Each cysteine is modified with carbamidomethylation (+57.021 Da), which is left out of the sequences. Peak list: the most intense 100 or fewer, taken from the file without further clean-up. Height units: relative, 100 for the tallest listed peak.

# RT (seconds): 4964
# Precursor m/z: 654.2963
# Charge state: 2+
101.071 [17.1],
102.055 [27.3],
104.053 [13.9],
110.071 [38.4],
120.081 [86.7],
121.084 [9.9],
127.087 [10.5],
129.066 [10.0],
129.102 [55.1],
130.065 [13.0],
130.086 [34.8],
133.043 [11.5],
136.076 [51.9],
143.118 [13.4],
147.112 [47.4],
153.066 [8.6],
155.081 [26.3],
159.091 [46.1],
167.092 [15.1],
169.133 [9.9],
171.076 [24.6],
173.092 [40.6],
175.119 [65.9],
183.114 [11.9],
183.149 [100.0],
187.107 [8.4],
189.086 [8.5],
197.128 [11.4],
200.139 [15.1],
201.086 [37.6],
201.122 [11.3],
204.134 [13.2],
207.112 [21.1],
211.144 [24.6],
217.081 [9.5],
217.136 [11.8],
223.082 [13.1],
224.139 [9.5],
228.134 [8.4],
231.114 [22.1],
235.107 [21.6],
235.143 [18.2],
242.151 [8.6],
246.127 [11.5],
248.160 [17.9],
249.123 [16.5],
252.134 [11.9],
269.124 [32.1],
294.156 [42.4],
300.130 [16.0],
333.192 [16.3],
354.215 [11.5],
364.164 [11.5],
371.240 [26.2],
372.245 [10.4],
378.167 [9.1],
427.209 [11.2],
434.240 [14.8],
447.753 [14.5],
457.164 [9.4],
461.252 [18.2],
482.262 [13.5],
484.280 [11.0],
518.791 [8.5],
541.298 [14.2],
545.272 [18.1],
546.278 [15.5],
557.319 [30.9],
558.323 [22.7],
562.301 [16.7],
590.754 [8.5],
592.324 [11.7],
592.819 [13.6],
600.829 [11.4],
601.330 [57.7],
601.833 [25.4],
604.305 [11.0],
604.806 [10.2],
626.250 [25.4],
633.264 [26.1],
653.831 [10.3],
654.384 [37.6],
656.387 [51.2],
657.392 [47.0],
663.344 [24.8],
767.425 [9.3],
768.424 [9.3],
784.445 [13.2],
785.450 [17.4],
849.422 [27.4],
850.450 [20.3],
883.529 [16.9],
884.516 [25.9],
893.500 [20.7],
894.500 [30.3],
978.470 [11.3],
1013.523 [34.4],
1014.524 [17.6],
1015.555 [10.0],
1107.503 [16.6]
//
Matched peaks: Imm-E (102.055), y1-18 (129.102), y1-17 (130.086), y1 (147.112), Imm-W (159.091), a2 (173.092), b2 (201.086), y2 (333.192), y4 (461.252), y5-17 (545.272), y5 (562.301), y6 (663.344), y7 (849.422), y8 (978.470), y9 (1107.503)
Ranked matches:
1) AQ[Deamidated]EEWTTGAWK (prob. 99%)
Mods: deamidation on Q2
Calculated monoisotopic mass: 1306.5830 Da
Precursor mass error: -3.8 ppm
Intensity explained: 20%
Backbone bonds with an ion: 8 of 10
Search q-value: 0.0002
From protein: Secretory carrier-associated membrane protein 5 (Scamp5, Q9JKD3)
Protein's organism: Mus musculus
Precursor neutral mass: 1306.578 Da

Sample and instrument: Sample from Mus musculus. Conditions of this sample: genotype: wild type. The proteins were cleaved with trypsin. Note that the data were acquired on Q Exactive Plus with HCD fragmentation.